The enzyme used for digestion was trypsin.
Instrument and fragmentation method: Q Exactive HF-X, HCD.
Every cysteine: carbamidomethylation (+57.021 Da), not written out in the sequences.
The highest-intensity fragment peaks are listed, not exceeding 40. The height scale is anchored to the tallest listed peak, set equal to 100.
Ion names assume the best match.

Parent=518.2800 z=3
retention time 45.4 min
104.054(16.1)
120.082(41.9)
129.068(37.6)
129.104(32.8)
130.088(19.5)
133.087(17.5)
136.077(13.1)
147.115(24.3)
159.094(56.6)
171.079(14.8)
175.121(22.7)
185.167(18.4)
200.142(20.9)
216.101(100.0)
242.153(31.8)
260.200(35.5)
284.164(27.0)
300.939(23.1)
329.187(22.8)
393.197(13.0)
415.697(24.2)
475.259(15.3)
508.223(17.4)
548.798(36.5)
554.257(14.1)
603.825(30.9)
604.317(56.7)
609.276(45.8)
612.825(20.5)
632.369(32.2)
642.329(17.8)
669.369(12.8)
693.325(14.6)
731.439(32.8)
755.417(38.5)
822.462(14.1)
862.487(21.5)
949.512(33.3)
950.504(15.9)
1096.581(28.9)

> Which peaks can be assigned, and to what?
y1 at 147.115; y2 at 260.200; y5 at 632.369; y6 at 731.439; y7 at 862.487; y8 at 949.512; y8++ at 475.259; y9 at 1096.581; y9++ at 548.798; y10++ at 612.825; y11++ at 669.369; b2 at 216.101; b3 at 329.187; b5 at 604.317; y1-H2O at 129.104; y1-NH3 at 130.088; y10-H2O++ at 603.825; internal IQ at 242.153; imm(M) at 104.054; imm(F) at 120.082

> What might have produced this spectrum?
TNIQFSMVDKELK (99%)

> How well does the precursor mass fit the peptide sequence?
Compared with the calculated m/z (518.2728), the error amounts to +13.8 ppm.